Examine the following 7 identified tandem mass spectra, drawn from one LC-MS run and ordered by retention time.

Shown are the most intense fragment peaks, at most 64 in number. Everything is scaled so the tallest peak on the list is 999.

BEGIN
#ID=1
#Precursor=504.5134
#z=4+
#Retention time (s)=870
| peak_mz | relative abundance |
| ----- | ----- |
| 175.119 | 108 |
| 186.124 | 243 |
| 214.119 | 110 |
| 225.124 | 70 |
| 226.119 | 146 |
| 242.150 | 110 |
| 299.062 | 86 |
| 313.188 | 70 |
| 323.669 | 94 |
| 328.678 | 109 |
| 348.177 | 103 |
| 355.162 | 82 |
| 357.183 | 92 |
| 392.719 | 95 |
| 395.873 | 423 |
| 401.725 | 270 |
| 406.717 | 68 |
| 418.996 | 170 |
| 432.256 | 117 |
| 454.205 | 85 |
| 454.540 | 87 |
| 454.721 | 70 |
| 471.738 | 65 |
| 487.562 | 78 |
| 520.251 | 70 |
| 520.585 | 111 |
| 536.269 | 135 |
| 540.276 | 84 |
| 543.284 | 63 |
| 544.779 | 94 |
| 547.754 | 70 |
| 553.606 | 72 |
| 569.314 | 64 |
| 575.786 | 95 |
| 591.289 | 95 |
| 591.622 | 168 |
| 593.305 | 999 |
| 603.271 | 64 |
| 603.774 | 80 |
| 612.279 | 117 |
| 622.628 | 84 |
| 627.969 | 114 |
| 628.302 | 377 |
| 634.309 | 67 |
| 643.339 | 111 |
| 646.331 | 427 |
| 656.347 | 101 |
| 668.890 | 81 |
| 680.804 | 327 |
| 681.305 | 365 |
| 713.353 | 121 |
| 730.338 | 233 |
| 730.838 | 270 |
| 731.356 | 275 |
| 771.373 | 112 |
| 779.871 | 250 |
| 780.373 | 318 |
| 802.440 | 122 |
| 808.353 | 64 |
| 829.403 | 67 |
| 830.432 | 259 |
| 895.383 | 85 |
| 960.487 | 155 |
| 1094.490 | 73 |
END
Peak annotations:
| m/z | ion |
|---|---|
| 175.119 | y1 +R |
| 646.331 | y5 |
| 323.669 | y5(2+) |
| 960.487 | y8 +EGK |
| 544.779 | y9(2+) +Q |
| 593.305 | y10(2+) +P |
| 395.873 | y10(3+) |
| 543.284 | b4 |
| 830.432 | b7 +STV |
| 471.738 | y8-18(2+) |
| 536.269 | y9-17(2+) |
| 713.353 | b6-18 |
| 357.183 | b6-18(2+) |
| 406.717 | b7-18(2+) |
| 802.440 | a7 |
| 313.188 | internal KPS |
| 355.162 | internal PQE |
| 540.276 | internal PQEGK |
Plausible peptides:
  RKEESTVPQEGKPSWTR, 90%

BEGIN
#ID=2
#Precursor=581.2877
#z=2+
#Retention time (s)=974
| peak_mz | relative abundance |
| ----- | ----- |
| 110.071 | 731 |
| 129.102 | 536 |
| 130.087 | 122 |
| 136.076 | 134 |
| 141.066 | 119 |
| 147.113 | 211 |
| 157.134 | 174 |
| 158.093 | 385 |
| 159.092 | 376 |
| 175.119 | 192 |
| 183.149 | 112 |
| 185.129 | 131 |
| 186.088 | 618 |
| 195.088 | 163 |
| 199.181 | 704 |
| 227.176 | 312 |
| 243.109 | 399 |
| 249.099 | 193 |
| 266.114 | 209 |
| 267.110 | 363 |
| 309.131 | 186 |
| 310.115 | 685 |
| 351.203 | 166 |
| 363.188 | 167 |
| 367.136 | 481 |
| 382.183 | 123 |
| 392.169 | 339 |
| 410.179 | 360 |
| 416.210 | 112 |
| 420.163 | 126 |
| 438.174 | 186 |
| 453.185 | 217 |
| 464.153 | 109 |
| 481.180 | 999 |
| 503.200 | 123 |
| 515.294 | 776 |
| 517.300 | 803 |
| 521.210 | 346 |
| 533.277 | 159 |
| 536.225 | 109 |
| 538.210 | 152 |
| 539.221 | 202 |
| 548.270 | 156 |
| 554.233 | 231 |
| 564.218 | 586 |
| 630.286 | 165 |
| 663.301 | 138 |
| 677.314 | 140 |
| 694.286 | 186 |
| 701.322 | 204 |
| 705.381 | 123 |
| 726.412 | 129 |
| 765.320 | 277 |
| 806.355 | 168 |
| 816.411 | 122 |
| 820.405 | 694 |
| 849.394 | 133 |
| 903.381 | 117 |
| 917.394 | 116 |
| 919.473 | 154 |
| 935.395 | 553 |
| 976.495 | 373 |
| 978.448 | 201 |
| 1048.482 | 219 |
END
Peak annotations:
| m/z | ion |
|---|---|
| 548.270 | y6 |
| 677.314 | y7 +E |
| 806.355 | y8 +E |
| 935.395 | y9 +E |
| 1048.482 | y10 +L |
| 227.176 | b2 +IL |
| 917.394 | y9-18 |
| 199.181 | a2 |
Plausible peptides:
  ILEEEGDASKA, 90%

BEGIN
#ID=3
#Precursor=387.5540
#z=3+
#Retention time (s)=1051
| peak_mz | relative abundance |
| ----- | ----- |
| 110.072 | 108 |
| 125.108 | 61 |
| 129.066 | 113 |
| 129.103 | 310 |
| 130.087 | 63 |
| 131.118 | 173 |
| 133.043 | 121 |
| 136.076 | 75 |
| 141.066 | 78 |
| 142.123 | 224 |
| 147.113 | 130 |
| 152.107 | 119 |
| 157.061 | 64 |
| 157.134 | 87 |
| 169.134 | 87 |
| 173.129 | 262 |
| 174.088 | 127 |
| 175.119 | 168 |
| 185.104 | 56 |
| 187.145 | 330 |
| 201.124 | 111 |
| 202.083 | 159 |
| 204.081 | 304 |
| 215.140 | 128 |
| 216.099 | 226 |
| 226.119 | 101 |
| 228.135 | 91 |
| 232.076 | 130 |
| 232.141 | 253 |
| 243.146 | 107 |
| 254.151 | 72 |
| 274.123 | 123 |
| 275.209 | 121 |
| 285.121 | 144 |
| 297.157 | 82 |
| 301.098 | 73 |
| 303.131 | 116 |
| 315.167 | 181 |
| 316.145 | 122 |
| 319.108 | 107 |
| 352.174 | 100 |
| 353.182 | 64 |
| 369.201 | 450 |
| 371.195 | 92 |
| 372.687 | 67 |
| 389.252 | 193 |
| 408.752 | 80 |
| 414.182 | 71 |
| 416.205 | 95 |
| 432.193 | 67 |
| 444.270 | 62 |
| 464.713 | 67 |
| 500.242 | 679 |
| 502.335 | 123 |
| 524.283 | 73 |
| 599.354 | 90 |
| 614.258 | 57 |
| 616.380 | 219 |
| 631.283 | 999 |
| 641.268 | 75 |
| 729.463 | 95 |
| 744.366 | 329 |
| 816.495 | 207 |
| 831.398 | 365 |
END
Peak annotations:
| m/z | ion |
|---|---|
| 147.113 | y1 +K |
| 275.209 | y2 +K |
| 389.252 | y3 +N |
| 502.335 | y4 +I |
| 616.380 | y5 +N |
| 729.463 | y6 +L |
| 816.495 | y7 +S |
| 408.752 | y7(2+) |
| 444.270 | y8(2+) +A |
| 524.283 | y9(2+) +C[Carbamidomethyl] |
| 274.123 | b2 +LC[Carbamidomethyl] |
| 432.193 | b4 +AS |
| 129.103 | y1-18 |
| 130.087 | y1-17 |
| 599.354 | y5-17 |
| 414.182 | b4-18 |
| 133.043 | imm(C(cam)) |
Plausible peptides:
  LC[Carbamidomethyl]ASLNINKK, 99%
Probably co-isolated: LTNSLMMHGR, charge 3, m/z 387.20; its peaks: y1 175.119, b2 215.140, y2 232.141, y3 369.201, y4 500.242, y5 631.283, y6 744.366, y7 831.398

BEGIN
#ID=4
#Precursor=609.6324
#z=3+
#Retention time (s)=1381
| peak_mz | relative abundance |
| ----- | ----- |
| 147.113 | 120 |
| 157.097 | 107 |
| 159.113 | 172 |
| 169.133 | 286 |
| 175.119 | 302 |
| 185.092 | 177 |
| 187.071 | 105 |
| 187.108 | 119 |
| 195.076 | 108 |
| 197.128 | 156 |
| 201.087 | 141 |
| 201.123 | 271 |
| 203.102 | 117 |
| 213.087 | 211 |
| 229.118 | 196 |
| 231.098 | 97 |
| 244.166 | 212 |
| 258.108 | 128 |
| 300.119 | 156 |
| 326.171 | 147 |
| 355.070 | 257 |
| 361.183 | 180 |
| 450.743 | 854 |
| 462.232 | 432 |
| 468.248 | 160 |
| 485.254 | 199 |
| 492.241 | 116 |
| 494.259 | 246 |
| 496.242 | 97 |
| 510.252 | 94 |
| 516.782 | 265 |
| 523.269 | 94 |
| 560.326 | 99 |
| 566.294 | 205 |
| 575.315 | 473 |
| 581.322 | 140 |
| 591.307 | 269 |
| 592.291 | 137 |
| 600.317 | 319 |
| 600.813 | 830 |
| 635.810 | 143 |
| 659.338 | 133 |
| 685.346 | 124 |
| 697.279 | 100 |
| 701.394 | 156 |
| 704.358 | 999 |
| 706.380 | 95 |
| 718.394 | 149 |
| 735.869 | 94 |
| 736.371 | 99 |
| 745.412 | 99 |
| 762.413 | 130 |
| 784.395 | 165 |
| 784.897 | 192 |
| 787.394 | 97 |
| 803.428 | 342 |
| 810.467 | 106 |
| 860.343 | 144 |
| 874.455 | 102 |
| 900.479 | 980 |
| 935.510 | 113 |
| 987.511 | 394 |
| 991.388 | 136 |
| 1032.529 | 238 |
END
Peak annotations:
| m/z | ion |
|---|---|
| 175.119 | y1 +R |
| 718.394 | y8 |
| 592.291 | y12(2+) |
| 635.810 | y13(2+) +S |
| 685.346 | y14(2+) +V |
| 735.869 | y15(2+) +T |
| 784.395 | y16(2+) +P |
| 523.269 | y16(3+) |
| 600.317 | y7-17 |
| 736.371 | y15(2+) iso1 |
| 784.897 | y16(2+) iso1 |
Plausible peptides:
  AGMPTVSVNHDTGGGSAIR, 90%
Probably co-isolated: ETSPVELTGER, charge 2, m/z 609.30; its peaks: b2 231.098, y3 361.183, y4 462.232, y5 575.315, y6 704.358, y7 803.428, y8 900.479, y9 987.511

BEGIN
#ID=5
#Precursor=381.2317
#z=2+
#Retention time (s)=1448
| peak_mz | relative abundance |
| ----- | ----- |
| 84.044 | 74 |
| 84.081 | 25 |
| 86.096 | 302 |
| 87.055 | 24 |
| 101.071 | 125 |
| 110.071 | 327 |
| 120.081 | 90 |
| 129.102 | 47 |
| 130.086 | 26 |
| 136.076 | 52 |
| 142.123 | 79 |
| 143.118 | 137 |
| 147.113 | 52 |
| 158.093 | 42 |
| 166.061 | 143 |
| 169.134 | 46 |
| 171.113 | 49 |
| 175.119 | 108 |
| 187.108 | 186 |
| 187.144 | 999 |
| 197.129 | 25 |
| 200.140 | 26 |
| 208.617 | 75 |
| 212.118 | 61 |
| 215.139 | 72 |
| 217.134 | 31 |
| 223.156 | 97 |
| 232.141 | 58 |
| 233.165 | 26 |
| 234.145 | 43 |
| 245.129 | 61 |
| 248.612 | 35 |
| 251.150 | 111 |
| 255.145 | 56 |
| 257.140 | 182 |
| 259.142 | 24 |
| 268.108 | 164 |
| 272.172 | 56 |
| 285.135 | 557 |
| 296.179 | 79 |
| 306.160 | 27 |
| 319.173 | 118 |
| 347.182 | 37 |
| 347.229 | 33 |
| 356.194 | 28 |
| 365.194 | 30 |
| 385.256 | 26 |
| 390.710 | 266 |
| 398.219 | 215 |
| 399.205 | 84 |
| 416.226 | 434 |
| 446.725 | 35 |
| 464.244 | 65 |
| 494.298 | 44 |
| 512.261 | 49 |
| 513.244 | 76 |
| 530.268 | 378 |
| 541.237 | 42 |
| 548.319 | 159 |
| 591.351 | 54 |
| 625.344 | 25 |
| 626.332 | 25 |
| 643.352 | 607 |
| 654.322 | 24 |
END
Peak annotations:
| m/z | ion |
|---|---|
| 147.113 | y1 +K |
| 234.145 | y2 +S |
| 347.229 | y3 +L |
| 494.298 | y4 +F |
| 591.351 | y5 +P |
| 296.179 | y5(2+) |
| 171.113 | b2 +VA |
| 129.102 | y1-18 |
| 130.086 | y1-17 |
| 143.118 | a2 |
| 84.081 | imm(K-17) |
| 86.096 | imm(L/I) |
| 120.081 | imm(F) |
Plausible peptides:
  VAPFLSK, 90%

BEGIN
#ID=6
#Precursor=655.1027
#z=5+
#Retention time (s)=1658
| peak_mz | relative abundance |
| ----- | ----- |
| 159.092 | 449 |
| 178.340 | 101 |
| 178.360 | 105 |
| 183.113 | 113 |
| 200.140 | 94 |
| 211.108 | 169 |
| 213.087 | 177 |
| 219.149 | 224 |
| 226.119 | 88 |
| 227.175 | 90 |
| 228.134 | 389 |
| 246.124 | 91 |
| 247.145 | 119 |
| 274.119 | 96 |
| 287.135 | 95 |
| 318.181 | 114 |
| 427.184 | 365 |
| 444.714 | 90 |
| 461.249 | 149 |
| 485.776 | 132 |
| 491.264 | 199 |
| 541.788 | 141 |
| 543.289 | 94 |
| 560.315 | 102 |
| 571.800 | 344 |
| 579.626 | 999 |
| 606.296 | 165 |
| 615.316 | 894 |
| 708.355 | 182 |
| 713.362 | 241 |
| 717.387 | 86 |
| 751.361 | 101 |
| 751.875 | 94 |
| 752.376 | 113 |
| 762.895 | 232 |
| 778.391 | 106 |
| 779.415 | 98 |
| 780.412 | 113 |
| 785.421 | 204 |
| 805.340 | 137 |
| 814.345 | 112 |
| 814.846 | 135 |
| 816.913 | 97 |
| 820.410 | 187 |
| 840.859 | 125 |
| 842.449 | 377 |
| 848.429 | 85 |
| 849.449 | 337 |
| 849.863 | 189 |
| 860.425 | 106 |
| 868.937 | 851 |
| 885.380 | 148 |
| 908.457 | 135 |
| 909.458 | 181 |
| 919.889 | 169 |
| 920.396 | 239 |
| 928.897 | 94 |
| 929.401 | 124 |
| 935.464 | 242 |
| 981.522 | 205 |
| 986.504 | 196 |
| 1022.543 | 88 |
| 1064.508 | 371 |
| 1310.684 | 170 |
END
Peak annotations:
| m/z | ion |
|---|---|
| 461.249 | y4 |
| 560.315 | y5 +V |
| 785.421 | y7 +PQ |
| 842.449 | y8 +G |
| 485.776 | y9(2+) +K |
| 543.289 | y10(2+) +D |
| 571.800 | y11(2+) +G |
| 615.316 | y12(2+) +S |
| 708.355 | y13(2+) +W |
| 751.875 | y14(2+) +S |
| 318.181 | b3 +GLF |
| 814.345 | b15(2+) |
| 849.863 | b16(2+) +A |
| 885.380 | b17(2+) +A |
| 928.897 | b18(2+) +S |
| 778.391 | y15-18(2+) |
| 805.340 | b15-18(2+) |
| 840.859 | b16-18(2+) |
| 919.889 | b18-18(2+) |
| 287.135 | internal ANT |
| 159.092 | imm(W) |
| 752.376 | y14(2+) iso1 |
| 814.846 | b15(2+) iso1 |
| 920.396 | b18-18(2+) iso1 |
| 929.401 | b18(2+) iso1 |
Plausible peptides:
  GLFLDSC[Carbamidomethyl]HAHC[Carbamidomethyl]QGGSAASWSGDKGPQVANTR, 90%
Probably co-isolated: INPDVDPQVHPYVATGNK, charge 3, m/z 655.34; its peaks: b2 228.134, b7 751.361, y8 849.449, y9 986.504, y12 1310.684

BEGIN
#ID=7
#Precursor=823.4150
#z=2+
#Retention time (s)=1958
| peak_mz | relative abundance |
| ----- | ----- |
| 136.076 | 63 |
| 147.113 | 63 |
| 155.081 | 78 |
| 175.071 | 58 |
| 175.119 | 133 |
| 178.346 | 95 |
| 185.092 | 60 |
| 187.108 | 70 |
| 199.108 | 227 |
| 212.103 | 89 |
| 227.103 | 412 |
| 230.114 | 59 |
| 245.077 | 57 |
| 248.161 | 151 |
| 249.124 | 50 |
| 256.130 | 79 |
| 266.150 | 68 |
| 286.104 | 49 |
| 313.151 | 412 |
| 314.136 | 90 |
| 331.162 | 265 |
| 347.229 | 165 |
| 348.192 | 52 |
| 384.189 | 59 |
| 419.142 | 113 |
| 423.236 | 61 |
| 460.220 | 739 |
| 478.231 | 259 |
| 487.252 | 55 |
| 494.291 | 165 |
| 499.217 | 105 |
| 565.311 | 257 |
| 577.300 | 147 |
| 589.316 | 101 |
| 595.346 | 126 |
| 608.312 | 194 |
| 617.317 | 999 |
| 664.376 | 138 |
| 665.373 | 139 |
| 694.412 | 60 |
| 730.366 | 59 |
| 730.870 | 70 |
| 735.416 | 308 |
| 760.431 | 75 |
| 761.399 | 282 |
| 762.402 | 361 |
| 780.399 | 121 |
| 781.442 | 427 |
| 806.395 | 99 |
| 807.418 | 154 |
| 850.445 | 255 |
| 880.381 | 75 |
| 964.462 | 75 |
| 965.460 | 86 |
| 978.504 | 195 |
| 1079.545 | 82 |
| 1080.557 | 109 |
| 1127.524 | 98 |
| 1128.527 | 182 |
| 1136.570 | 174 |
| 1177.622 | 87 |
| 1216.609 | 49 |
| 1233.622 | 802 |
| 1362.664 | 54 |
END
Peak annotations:
| m/z | ion |
|---|---|
| 175.119 | y1 +R |
| 423.236 | y3 +TF |
| 565.311 | y5 +AA |
| 664.376 | y6 +V |
| 735.416 | y7 +A |
| 850.445 | y8 +D |
| 978.504 | y9 +Q |
| 1079.545 | y10 +T |
| 1136.570 | y11 +G |
| 1233.622 | y12 +P |
| 617.317 | y12(2+) |
| 1362.664 | y13 +E |
| 730.366 | y14(2+) +P |
| 187.108 | b2 +VS |
| 1216.609 | y12-17 |
| 608.312 | y12-18(2+) |
| 266.150 | b3-18 |
| 256.130 | internal PGT |
| 314.136 | internal SPE |
| 384.189 | internal PGTQ |
| 499.217 | internal PGTQD |
| 730.870 | y14(2+) iso1 |
| 1080.557 | y10 iso1 |
Plausible peptides:
  VSPEPGTQDAVAATFR, 99%

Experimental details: Species sampled: Arabidopsis thaliana. Conditions of this sample: material: whole seedlings; time: 11 days old. The peptides result from digestion with trypsin. For these measurements the instrument was Orbitrap Fusion Lumos and fragmentation was done by HCD.